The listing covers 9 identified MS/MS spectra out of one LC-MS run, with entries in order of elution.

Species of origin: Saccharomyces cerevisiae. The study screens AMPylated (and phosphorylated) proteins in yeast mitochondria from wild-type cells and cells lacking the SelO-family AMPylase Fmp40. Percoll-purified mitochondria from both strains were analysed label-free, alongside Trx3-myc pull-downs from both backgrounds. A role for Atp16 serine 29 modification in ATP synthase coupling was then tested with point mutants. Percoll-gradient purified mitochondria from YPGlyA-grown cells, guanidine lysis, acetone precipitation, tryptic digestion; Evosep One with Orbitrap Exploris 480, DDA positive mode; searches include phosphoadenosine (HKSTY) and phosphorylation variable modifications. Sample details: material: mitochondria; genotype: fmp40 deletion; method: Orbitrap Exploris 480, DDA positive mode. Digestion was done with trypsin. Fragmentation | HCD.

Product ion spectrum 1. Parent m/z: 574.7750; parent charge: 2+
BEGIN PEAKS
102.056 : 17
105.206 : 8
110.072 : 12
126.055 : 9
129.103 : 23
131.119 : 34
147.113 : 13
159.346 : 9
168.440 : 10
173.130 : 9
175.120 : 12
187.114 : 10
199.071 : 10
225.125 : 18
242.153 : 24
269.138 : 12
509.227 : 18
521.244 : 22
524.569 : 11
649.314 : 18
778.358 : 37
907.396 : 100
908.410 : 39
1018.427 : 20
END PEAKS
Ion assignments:
| m/z | ion |
|---|---|
| 102.056 | immonium E |
| 175.120 | y1 |
| 225.125 | b2-17 |
| 242.153 | b2 |
| 509.227 | y8-18(2+) |
| 521.244 | y4 |
| 649.314 | y5 |
| 778.358 | y6 |
| 907.396 | y7 |
| 1018.427 | y8-17 |
Match: LQEEQTNMR
Conf.: high
Other candidates: none close
Calculated mass: 1147.5292 Da; Explained intensity: 58%; Backbone bonds with an ion: 5 of 8; Measured neutral mass: 1147.535 Da

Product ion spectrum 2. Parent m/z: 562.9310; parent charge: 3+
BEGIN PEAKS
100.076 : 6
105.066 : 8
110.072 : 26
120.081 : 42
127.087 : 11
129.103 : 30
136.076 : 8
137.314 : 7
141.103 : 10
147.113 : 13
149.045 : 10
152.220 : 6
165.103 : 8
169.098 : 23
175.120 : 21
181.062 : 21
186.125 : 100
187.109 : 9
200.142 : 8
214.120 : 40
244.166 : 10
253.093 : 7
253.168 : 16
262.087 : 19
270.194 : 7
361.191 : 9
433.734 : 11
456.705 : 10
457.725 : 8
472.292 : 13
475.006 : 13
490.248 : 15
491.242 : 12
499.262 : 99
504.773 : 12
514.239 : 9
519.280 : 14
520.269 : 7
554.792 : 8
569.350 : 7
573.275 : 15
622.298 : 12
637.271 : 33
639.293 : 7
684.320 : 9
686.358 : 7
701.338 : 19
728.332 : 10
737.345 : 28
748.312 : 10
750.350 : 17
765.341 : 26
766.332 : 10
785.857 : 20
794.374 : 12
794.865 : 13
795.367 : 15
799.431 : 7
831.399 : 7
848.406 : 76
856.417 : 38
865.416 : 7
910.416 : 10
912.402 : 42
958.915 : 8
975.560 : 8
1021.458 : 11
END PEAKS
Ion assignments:
| m/z | ion |
|---|---|
| 120.081 | immonium F |
| 136.076 | immonium Y |
| 175.120 | y1 |
| 186.125 | a2 |
| 214.120 | b2 |
| 433.734 | y6(2+) |
| 491.242 | y7(2+) |
| 573.275 | b5-18 |
| 622.298 | y9(2+) |
| 728.332 | y11-18(2+) |
| 737.345 | y11(2+) |
| 748.312 | b12-17(2+) |
| 785.857 | y12-17(2+) |
| 794.374 | y12(2+) |
Match: VNTEFDDREDKYR
Conf.: fairly high
Other candidates: none close
Calculated mass: 1685.7645 Da; Explained intensity: 29%; Backbone bonds with an ion: 6 of 12; Measured neutral mass: 1685.771 Da

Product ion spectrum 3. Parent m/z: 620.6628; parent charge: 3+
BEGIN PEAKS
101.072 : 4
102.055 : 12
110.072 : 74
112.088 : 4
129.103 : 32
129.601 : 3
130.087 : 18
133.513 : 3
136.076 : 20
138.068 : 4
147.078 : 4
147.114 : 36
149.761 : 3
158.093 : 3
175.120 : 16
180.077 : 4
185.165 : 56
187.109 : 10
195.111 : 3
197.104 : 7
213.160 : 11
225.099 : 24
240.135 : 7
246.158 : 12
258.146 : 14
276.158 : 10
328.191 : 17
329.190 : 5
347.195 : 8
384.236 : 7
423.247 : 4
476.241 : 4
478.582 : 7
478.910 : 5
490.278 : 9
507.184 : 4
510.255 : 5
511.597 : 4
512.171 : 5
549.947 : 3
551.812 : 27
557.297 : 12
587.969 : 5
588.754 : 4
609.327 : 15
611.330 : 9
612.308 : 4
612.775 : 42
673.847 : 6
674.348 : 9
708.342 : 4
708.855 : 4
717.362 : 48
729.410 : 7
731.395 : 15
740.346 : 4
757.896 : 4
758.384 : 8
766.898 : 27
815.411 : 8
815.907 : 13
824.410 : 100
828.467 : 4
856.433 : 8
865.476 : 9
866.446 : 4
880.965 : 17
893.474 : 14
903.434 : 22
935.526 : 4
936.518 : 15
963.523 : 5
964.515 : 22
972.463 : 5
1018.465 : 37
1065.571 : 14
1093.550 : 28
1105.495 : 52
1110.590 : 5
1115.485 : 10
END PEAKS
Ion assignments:
| m/z | ion |
|---|---|
| 101.072 | immonium Q |
| 102.055 | immonium E |
| 112.088 | immonium R-17 |
| 158.093 | y1-17 |
| 175.120 | y1 |
| 185.165 | a2 |
| 213.160 | b2 |
| 328.191 | b3 |
| 423.247 | y7(2+) |
| 490.278 | y4 |
| 549.947 | y14(3+) |
| 551.812 | y9(2+) |
| 609.327 | y10(2+) |
| 673.847 | y11(2+) |
| 674.348 | y11(2+) isotope |
| 708.855 | y12-17(2+) |
| 717.362 | y12(2+) |
| 740.346 | b7-18 |
| 757.896 | y13-18(2+) |
| 758.384 | y13-17(2+) |
| 766.898 | y13(2+) |
| 815.411 | y14-18(2+) |
| 815.907 | y14-17(2+) |
| 824.410 | y14(2+) |
| 880.965 | y15(2+) |
Match: VIDVSEDKEAQRPAFR
Conf.: high
Other candidates: none close
Calculated mass: 1858.9537 Da; Explained intensity: 38%; Backbone bonds with an ion: 10 of 15; Measured neutral mass: 1858.967 Da

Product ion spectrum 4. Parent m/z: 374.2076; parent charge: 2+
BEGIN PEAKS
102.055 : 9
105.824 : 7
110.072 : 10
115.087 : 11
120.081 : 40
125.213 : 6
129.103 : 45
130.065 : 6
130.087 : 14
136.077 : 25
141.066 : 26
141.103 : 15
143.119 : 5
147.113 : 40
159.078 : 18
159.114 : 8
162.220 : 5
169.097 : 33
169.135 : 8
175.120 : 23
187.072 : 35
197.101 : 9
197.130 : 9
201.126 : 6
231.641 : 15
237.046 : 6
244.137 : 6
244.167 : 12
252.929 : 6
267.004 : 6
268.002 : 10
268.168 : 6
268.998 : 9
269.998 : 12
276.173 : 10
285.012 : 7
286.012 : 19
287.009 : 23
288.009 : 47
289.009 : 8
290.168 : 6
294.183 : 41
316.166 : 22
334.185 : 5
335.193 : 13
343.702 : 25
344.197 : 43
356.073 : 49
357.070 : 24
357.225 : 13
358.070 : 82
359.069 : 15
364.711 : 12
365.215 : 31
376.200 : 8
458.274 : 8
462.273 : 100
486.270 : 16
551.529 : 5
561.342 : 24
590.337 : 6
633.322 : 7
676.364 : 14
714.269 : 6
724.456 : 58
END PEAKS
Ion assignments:
| m/z | ion |
|---|---|
| 120.081 | immonium F |
| 129.103 | y1-18 |
| 130.087 | y1-17 |
| 147.113 | y1 |
| 159.078 | a2 |
| 187.072 | b2 |
| 231.641 | y4(2+) |
| 268.168 | internal-VPA |
| 276.173 | y2-18 |
| 294.183 | y2 |
| 316.166 | internal-PAF |
| 462.273 | y4 |
| 561.342 | y5 |
| 676.364 | y6 |
Match: ADVPAFK
Conf.: high
Other candidates: none close
Calculated mass: 746.3963 Da; Explained intensity: 34%; Backbone bonds with an ion: 5 of 6; Measured neutral mass: 746.401 Da

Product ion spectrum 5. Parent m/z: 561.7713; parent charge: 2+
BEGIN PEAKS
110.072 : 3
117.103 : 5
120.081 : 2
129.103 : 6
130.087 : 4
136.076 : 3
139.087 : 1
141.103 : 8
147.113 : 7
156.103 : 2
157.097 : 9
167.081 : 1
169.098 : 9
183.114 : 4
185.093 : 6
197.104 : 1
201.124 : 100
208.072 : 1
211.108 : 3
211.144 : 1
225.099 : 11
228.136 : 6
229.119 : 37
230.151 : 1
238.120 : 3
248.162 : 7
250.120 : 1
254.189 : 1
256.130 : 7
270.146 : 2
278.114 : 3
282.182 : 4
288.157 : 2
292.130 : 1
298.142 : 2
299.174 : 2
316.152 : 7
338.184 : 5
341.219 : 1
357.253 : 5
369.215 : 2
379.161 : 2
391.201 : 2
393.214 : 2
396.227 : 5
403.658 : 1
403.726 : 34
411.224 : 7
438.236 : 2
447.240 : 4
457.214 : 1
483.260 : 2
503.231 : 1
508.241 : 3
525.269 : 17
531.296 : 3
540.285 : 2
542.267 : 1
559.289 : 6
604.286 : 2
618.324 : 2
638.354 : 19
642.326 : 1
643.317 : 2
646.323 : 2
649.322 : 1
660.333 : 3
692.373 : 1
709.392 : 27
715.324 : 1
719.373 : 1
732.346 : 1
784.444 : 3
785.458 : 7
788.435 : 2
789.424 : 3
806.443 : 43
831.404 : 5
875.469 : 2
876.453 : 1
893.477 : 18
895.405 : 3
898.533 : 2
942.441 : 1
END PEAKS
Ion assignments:
| m/z | ion |
|---|---|
| 120.081 | immonium F |
| 129.103 | y1-18 |
| 130.087 | y1-17 |
| 136.076 | immonium Y |
| 147.113 | y1 |
| 211.108 | b2-17 |
| 228.136 | b2 |
| 391.201 | b3 |
| 393.214 | y3-64 |
| 457.214 | y3 |
| 540.285 | y4-64 |
| 604.286 | y4 |
| 715.324 | y5-17 |
| 732.346 | y5 |
| 831.404 | y6-64 |
| 895.405 | y6 |
Match: VQYQFM[Oxidation]YK
Conf.: fairly high
Other candidates: none close
Calculated mass: 1121.5216 Da; Explained intensity: 9%; Backbone bonds with an ion: 5 of 7; Measured neutral mass: 1121.528 Da

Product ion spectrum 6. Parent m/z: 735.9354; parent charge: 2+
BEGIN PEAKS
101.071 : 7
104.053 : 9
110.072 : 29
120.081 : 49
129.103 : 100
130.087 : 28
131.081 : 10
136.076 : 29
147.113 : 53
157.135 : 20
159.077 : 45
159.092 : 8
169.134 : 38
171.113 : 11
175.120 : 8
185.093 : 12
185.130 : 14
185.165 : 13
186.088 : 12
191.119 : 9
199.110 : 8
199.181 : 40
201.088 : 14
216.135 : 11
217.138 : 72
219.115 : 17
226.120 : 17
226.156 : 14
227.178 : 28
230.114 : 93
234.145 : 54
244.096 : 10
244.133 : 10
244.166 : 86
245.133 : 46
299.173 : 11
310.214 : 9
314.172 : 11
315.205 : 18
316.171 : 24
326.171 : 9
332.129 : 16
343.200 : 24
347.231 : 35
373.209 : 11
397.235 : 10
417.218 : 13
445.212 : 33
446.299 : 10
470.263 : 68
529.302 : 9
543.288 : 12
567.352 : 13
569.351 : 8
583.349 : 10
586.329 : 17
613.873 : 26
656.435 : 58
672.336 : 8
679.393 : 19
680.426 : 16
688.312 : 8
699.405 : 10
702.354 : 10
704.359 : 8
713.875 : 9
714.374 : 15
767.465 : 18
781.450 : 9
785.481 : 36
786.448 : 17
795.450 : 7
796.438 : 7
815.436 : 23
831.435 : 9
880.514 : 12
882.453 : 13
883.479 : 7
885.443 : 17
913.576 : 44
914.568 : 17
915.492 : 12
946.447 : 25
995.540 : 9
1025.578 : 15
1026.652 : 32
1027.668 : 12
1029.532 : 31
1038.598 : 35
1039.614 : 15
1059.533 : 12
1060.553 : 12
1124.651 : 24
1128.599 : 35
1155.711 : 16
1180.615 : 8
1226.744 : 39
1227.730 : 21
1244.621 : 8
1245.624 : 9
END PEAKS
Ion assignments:
| m/z | ion |
|---|---|
| 104.053 | immonium M |
| 129.103 | y1-18 |
| 130.087 | y1-17 |
| 147.113 | y1 |
| 216.135 | y2-18 |
| 217.138 | a2 |
| 234.145 | y2 |
| 245.133 | b2 |
| 310.214 | internal-PLV |
| 314.172 | internal-AEL |
| 316.171 | b3 |
| 332.129 | internal-MAE |
| 347.231 | y3 |
| 417.218 | a4 |
| 445.212 | b4 |
| 446.299 | y4 |
| 569.351 | y10-18(2+) |
| 613.873 | y11(2+) |
| 656.435 | y6 |
| 679.393 | y12(2+) |
| 767.465 | y7-18 |
| 785.481 | y7 |
| 815.436 | b7 |
| 913.576 | y8 |
| 1025.578 | b9 |
| 1026.652 | y9 |
| 1124.651 | b10 |
| 1155.711 | y10 |
| 1226.744 | y11 |
Match: IMAELKEPLVLSK
Conf.: high
Other candidates: none close
Calculated mass: 1469.8527 Da; Explained intensity: 40%; Backbone bonds with an ion: 11 of 12; Measured neutral mass: 1469.856 Da

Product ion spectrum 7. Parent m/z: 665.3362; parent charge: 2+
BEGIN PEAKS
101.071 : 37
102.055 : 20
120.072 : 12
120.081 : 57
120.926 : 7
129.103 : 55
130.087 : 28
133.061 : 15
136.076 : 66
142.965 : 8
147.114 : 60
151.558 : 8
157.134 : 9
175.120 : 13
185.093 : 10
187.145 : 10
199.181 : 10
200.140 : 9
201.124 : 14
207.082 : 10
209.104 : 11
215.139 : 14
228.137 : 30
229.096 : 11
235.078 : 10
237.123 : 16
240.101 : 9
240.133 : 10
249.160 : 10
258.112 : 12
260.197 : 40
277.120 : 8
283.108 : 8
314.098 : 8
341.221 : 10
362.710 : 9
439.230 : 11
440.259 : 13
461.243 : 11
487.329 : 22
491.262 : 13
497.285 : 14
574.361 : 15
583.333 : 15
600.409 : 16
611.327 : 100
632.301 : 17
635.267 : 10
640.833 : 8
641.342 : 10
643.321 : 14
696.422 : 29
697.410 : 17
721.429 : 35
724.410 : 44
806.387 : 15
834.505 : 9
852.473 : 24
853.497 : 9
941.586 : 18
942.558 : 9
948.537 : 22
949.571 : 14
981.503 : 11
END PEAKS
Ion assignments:
| m/z | ion |
|---|---|
| 120.081 | immonium F |
| 129.103 | y1-18 |
| 130.087 | y1-17 |
| 147.114 | y1 |
| 207.082 | a2 |
| 235.078 | b2 |
| 260.197 | y2 |
| 341.221 | internal-NIL |
| 487.329 | y4 |
| 574.361 | y5 |
| 721.429 | y6 |
| 834.505 | y7 |
| 948.537 | y8 |
Match: M[Oxidation]SM[Oxidation]NLFSNILK
Conf.: high
Other candidates: none close
Calculated mass: 1328.6468 Da; Explained intensity: 31%; Backbone bonds with an ion: 8 of 10; Measured neutral mass: 1328.658 Da

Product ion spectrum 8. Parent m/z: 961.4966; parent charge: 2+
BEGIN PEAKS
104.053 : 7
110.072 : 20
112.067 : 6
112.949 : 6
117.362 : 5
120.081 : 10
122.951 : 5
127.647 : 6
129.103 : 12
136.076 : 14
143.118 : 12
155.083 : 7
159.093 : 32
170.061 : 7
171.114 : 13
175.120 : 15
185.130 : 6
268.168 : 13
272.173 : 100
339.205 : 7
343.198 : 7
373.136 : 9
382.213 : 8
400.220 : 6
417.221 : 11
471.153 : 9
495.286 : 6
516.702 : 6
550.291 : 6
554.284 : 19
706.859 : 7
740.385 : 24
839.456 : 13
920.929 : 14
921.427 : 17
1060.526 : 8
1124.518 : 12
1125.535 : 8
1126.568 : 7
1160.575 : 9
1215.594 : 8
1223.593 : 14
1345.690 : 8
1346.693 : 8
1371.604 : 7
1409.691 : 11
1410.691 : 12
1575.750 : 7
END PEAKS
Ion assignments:
| m/z | ion |
|---|---|
| 104.053 | immonium M |
| 120.081 | immonium F |
| 143.118 | a2 |
| 171.114 | b2 |
| 175.120 | y1 |
| 272.173 | y2 |
| 343.198 | b4 |
| 382.213 | b5-18 |
| 400.220 | b5 |
| 495.286 | b6-18 |
| 1124.518 | y9 |
| 1223.593 | y10 |
| 1345.690 | y12-64 |
| 1346.693 | y12-64 isotope |
| 1409.691 | y12 |
| 1410.691 | y12 isotope |
Match: GIATGISVVFSNEM[Oxidation]LDPR
Conf.: fairly high
Other candidates: none close
Calculated mass: 1920.9615 Da; Explained intensity: 43%; Backbone bonds with an ion: 8 of 17; Measured neutral mass: 1920.979 Da

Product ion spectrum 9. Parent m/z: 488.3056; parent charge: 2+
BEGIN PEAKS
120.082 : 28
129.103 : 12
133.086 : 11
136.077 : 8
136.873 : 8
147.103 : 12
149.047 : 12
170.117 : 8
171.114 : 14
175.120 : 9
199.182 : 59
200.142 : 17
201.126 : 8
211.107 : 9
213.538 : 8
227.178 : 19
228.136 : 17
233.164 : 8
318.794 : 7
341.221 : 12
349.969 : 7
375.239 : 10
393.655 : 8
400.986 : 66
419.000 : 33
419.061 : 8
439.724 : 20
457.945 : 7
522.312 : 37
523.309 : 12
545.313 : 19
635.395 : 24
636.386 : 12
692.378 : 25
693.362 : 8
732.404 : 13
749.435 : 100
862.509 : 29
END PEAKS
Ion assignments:
| m/z | ion |
|---|---|
| 120.082 | immonium F |
| 175.120 | y1 |
| 199.182 | a2 |
| 200.142 | internal-LN-28 |
| 201.126 | internal-SI |
| 227.178 | b2 |
| 228.136 | internal-LN |
| 341.221 | b3 |
| 375.239 | y3 |
| 522.312 | y4 |
| 635.395 | y5 |
| 732.404 | y6-17 |
| 749.435 | y6 |
| 862.509 | y7 |
Match: LLNLFSIR
Conf.: high
Other candidates: none close
Calculated mass: 974.5913 Da; Explained intensity: 53%; Backbone bonds with an ion: 6 of 7; Measured neutral mass: 974.597 Da